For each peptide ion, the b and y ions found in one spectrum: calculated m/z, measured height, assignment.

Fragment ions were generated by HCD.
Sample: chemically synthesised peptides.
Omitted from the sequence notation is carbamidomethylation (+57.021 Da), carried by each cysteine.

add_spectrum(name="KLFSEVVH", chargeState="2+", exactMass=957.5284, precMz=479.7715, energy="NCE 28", MZ=[156.077, 242.186, 255.145, 354.214, 389.255, 483.256, 570.288, 605.329, 704.398, 717.357, 803.466, 830.441], rel=[100, 12, 31, 7, 5, 4, 20, 5, 12, 60, 16, 28], annotation=["y1", "b2", "y2", "y3", "b3", "y4", "y5", "b5", "b6", "y6", "b7", "y7"])

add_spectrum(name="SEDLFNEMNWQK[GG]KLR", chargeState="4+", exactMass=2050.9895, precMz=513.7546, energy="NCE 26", MZ=[175.119, 217.082, 288.203, 332.109, 393.751, 406.557, 445.193, 486.791, 487.586, 536.609, 543.812, 592.261, 609.332, 612.646, 673.854, 706.304, 730.875, 786.494, 804.409, 835.347], rel=[9, 50, 3, 44, 4, 6, 29, 29, 11, 22, 88, 13, 82, 19, 59, 9, 100, 8, 98, 11], annotation=["y1", "b2", "y2", "b3", "y5++", "y8+++", "b4", "y6++", "y10+++", "y11+++", "y7++", "b5", "y8++", "y13+++", "y9++", "b6", "y10++", "y5", "y11++", "b7"])

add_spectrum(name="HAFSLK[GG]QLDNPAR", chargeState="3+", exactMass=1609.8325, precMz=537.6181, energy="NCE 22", MZ=[175.119, 209.103, 343.209, 399.716, 407.214, 443.204, 457.252, 463.746, 520.288, 528.283, 556.288, 572.279, 577.801, 584.825, 628.341, 634.823, 683.349, 685.363, 701.875, 718.868, 737.394, 798.426, 813.421, 926.484], rel=[8, 33, 34, 35, 12, 10, 47, 38, 32, 28, 41, 100, 20, 3, 6, 7, 3, 80, 25, 3, 10, 14, 54, 3], annotation=["y1", "b2", "y3", "b6++", "y7++", "b4", "y4", "b7++", "b8++", "y8++", "b5", "y5", "b9++", "y9++", "y10++", "b10++", "b11++", "y6", "y11++", "b12++", "y12++", "b6", "y7", "b7"])

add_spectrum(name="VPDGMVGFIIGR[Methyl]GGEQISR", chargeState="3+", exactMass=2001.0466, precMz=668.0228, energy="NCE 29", MZ=[197.128, 312.155, 369.177, 487.262, 500.217, 503.294, 543.804, 599.286, 600.346, 673.881, 702.391, 746.379, 751.926, 817.446, 845.956, 903.470, 951.996], rel=[11, 5, 2, 5, 20, 4, 9, 5, 11, 11, 96, 2, 71, 15, 71, 100, 38], annotation=["b2", "b3", "b4", "y9++", "b5", "y4", "y10++", "b6", "y11++", "y12++", "y13++", "y7", "y14++", "y15++", "y16++", "y17++", "y18++"])

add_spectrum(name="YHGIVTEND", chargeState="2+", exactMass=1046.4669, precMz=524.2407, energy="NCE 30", MZ=[134.045, 248.088, 301.130, 358.151, 471.235, 570.303, 671.351, 800.394, 914.437], rel=[35, 77, 48, 46, 78, 100, 40, 55, 20], annotation=["y1", "y2", "b2", "b3", "b4", "b5", "b6", "b7", "b8"])

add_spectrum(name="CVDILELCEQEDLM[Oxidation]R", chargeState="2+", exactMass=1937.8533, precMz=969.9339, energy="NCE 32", MZ=[175.119, 260.106, 322.154, 375.133, 435.238, 488.217, 550.265, 601.301, 679.308, 730.344, 807.367, 843.428, 936.409, 1096.440, 1209.524, 1338.566, 1451.651, 1564.734, 1679.761], rel=[7, 23, 4, 100, 9, 23, 6, 6, 6, 9, 7, 1, 9, 25, 23, 25, 22, 3, 6], annotation=["y1", "b2", "y2", "b3", "y3", "b4", "y4", "b5", "y5", "b6", "y6", "b7", "y7", "y8", "y9", "y10", "y11", "y12", "y13"])

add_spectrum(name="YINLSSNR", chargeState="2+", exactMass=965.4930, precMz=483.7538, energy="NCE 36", MZ=[175.119, 277.155, 289.162, 376.194, 391.198, 463.226, 576.310, 690.353, 803.437], rel=[11, 12, 3, 8, 6, 33, 20, 100, 11], annotation=["y1", "b2", "y2", "y3", "b3", "y4", "y5", "y6", "y7"])

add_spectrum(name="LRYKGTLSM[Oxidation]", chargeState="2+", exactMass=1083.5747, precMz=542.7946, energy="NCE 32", MZ=[166.053, 253.085, 270.192, 360.214, 366.169, 416.756, 433.256, 460.272, 467.217, 486.253, 524.238, 561.351, 618.372, 652.333, 719.420, 815.397, 832.504, 919.536], rel=[76, 100, 9, 5, 7, 15, 4, 16, 1, 3, 2, 22, 8, 1, 16, 3, 40, 17], annotation=["y1", "y2", "b2", "b6++", "y3", "b7++", "b3", "b8++", "y4", "y8++", "y5", "b4", "b5", "y6", "b6", "y7", "b7", "b8"])

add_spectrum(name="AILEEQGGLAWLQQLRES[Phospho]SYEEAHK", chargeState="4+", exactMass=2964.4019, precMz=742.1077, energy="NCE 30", MZ=[147.113, 185.128, 284.172, 298.213, 355.209, 387.148, 484.251, 562.249, 599.944, 613.294, 658.269, 661.970, 684.356, 685.649, 714.811, 741.378, 778.841, 798.399, 842.870, 847.059, 863.389, 899.412, 911.483, 927.768, 982.520, 992.452, 1027.970, 1113.023, 1141.534, 1168.600], rel=[8, 59, 7, 13, 8, 4, 6, 5, 10, 12, 20, 13, 7, 10, 25, 6, 23, 46, 54, 9, 7, 100, 22, 23, 30, 81, 48, 9, 30, 7], annotation=["y1", "b2", "y2", "b3", "y3", "y9+++", "y4", "y13+++", "y14+++", "y5", "y10++", "y15+++", "b6", "y16+++", "y11++", "b7", "y12++", "b8", "y13++", "y21+++", "y7", "y14++", "b9", "y23+++", "b10", "y15++", "y16++", "y18++", "y19++", "b11"])

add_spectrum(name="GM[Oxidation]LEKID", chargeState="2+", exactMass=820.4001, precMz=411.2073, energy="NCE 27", MZ=[134.045, 205.064, 247.129, 318.148, 375.224, 382.697, 447.191, 504.266, 617.350, 688.370], rel=[26, 57, 7, 12, 24, 8, 13, 34, 100, 13], annotation=["y1", "b2", "y2", "b3", "y3", "y6++", "b4", "y4", "y5", "b6"])

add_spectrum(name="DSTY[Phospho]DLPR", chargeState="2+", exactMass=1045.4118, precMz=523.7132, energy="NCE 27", MZ=[175.119, 203.066, 272.172, 304.114, 385.256, 422.684, 466.200, 500.283, 547.144, 662.171, 743.312, 775.255, 844.360, 931.392], rel=[11, 15, 70, 2, 26, 100, 22, 40, 5, 9, 84, 2, 60, 2], annotation=["y1", "b2", "y2", "b3", "y3", "y6++", "y7++", "y4", "b4", "b5", "y5", "b6", "y6", "y7"])

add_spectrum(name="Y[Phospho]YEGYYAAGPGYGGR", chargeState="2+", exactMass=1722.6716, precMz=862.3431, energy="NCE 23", MZ=[175.119, 289.162, 407.100, 536.143, 593.164, 606.299, 659.297, 663.321, 734.358, 756.228, 805.395, 919.291, 968.458, 990.328, 1061.365, 1118.387, 1131.522, 1188.543, 1317.586, 1435.524], rel=[3, 19, 39, 13, 22, 43, 11, 100, 76, 27, 70, 29, 99, 23, 23, 10, 18, 54, 12, 5], annotation=["y1", "y3", "b2", "b3", "b4", "y6", "y13++", "y7", "y8", "b5", "y9", "b6", "y10", "b7", "b8", "b9", "y11", "y12", "y13", "b12"])

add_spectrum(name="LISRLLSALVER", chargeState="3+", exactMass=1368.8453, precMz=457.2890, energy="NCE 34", MZ=[175.119, 227.175, 304.162, 403.230, 470.309, 516.314, 572.346, 583.393, 587.351, 628.888, 674.383, 696.477, 783.509, 787.467, 854.546, 900.551], rel=[13, 4, 6, 18, 6, 12, 100, 6, 8, 46, 16, 2, 3, 3, 7, 3], annotation=["y1", "b2", "y2", "y3", "b4", "y4", "y10++", "b5", "y5", "y11++", "y6", "b6", "b7", "y7", "b8", "y8"])

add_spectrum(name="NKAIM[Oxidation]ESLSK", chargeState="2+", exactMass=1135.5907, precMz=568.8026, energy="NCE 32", MZ=[147.113, 234.145, 314.182, 347.229, 395.692, 427.266, 434.261, 495.750, 511.781, 563.304, 574.302, 703.344, 710.339, 790.376, 823.423, 894.460, 903.460, 990.492, 1022.555], rel=[27, 55, 39, 15, 2, 40, 28, 3, 64, 25, 8, 8, 54, 11, 100, 59, 12, 7, 10], annotation=["y1", "y2", "b3", "y3", "b7++", "b4", "y4", "b9++", "y9++", "y5", "b5", "b6", "y6", "b7", "y7", "y8", "b8", "b9", "y9"])